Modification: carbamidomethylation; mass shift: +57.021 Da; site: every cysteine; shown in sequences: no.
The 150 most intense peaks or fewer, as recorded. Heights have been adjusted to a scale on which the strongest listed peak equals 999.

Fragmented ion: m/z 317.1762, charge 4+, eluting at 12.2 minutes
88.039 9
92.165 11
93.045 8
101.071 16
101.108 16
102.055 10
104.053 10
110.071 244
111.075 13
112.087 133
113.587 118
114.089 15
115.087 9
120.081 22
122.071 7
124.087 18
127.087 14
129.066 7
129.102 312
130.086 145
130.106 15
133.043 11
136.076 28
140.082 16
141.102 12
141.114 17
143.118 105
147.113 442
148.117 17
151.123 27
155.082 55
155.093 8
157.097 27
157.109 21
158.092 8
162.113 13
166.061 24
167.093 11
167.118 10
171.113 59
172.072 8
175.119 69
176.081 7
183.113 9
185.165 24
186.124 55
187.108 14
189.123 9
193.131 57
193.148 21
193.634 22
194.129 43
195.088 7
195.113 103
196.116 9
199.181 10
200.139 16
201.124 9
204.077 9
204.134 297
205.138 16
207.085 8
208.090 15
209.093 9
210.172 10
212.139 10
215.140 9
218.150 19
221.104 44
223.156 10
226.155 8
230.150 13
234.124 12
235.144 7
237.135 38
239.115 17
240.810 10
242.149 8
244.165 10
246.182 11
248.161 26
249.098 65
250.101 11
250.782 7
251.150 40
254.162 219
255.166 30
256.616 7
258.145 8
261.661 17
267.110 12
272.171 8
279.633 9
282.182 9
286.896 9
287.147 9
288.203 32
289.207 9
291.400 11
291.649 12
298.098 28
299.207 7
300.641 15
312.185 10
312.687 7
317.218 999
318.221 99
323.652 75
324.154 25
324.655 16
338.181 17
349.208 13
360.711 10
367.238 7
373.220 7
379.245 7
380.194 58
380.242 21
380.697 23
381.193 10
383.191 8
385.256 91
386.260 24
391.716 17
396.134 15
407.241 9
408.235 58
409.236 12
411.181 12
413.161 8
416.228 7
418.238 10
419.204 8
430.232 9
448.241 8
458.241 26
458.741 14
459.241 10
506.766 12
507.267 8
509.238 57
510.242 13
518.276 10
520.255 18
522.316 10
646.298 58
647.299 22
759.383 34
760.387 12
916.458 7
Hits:
- RPPGVLHCTTK (confidence 0.99)
Mods: only the fixed ones; Calculated mass: 1264.6710 Da; Precursor mass error: +3.7 ppm; Share of listed intensity explained: 40%; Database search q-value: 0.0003; From protein: 2',3'-cyclic-nucleotide 3'-phosphodiesterase (Cnp, P16330); Position in protein: 244-254; Neutral mass: 1264.676 Da
Fragment assignments: 101.108: imm. K; 110.071: imm. H; 111.075: imm. H isotope; 112.087: imm. R-NH3; 129.102: y1-H2O; 130.086: y1-NH3; 130.106: y1-H2O isotope; 133.043: imm. C(cam); 147.113: y1; 148.117: y1 isotope; 230.150: y2-H2O; 237.135: b2-NH3; 248.161: y2; 254.162: b2; 255.166: b2 isotope; 323.652: y5²⁺; 324.154: y5²⁺ isotope; 324.655: y5²⁺ 2nd isotope; 338.181: y9³⁺; 349.208: y3; 380.194: y6²⁺; 380.242: a4; 380.697: y6²⁺ isotope; 407.241: int GVLH; 408.235: b4; 409.236: b4 isotope; 411.181: int LHC; 458.241: y8²⁺; 458.741: y8²⁺ isotope; 459.241: y8²⁺ 2nd isotope; 506.766: y9²⁺; 507.267: y9²⁺ isotope; 509.238: y4; 510.242: y4 isotope; 646.298: y5; 647.299: y5 isotope; 759.383: y6; 760.387: y6 isotope

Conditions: Sample from Mus musculus. Conditions of this sample: material: brain tryptic digest; dose: 500 ng peptide injected. Protease for the digest: trypsin. Spectra were acquired by HCD fragmentation; the instrument was Q Exactive.